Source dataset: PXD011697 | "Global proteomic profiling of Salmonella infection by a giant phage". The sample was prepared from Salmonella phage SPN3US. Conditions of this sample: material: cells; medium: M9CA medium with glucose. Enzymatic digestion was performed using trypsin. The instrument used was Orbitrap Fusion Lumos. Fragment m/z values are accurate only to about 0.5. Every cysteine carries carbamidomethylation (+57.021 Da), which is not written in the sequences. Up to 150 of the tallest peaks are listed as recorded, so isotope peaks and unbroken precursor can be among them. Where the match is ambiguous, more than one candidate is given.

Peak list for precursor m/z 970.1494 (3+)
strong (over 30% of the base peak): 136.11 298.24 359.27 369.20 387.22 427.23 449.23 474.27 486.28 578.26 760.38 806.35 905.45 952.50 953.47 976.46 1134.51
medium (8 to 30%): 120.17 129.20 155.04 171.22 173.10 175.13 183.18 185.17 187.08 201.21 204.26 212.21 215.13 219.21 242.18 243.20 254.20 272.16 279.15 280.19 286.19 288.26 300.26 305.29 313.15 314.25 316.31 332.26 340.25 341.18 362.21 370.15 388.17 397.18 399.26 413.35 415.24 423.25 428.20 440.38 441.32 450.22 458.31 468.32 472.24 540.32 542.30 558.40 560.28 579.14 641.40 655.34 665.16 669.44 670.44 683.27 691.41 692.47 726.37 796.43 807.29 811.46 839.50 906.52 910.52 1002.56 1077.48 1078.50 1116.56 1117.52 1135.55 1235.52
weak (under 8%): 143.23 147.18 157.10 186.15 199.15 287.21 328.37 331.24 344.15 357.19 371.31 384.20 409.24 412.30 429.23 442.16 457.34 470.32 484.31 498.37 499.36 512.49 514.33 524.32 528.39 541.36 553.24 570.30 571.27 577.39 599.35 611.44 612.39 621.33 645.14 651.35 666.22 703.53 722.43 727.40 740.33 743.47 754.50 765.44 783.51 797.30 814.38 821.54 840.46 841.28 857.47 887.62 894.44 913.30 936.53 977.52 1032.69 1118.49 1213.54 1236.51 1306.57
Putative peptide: VDVTAPSLEIEGLYDATGTAVDIESGTGK [secure, 99%]
Molecular formula: C125H202N30O49; Precursor error: +0.9 ppm; Matched intensity: 37%; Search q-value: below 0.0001; Taxon: Salmonella phage; Order taken from the database: V1-D2, P6-L8, E9-D15
Marked peaks: 905.45 (y9+), 806.35 (y8+), 387.22 (a4+), 449.23 (y5+), 578.26 (y6+), 486.28 (b5+), 1134.51 (y12+), 136.11 (immonium Y), 976.46 (y10+), 691.41 (y7+), 397.18 (b4-H2O+), 215.13 (b2+), 906.52 (y9+ 13C), 187.08 (a2+ or y2-NH3+), 314.25 (b3+), 415.24 (b4+), 1117.52 (y12-NH3+), 286.19 (a3+), 1235.52 (y13+), 807.29 (y8+ 13C), 1077.48 (y11+), 560.28 (y6-H2O+), 362.21 (y4+), 204.26 (y2+), 1135.55 (y12+ 13C), 579.14 (y6+ 13C), 1116.56 (y12-H2O+), 305.29 (y3+), 450.22 (y5+ 13C), 692.47 (y7+ 13C), 1078.50 (y11+ 13C), 1002.56 (b20++), 783.51 (b8+), 977.52 (y10+ 13C), 765.44 (b8-H2O+), 344.15 (y4-H2O+), 894.44 (b9-H2O+), 1118.49 (y12-NH3+ 13C), 147.18 (y1+), 1236.51 (y13+ 13C), 1306.57 (y14+)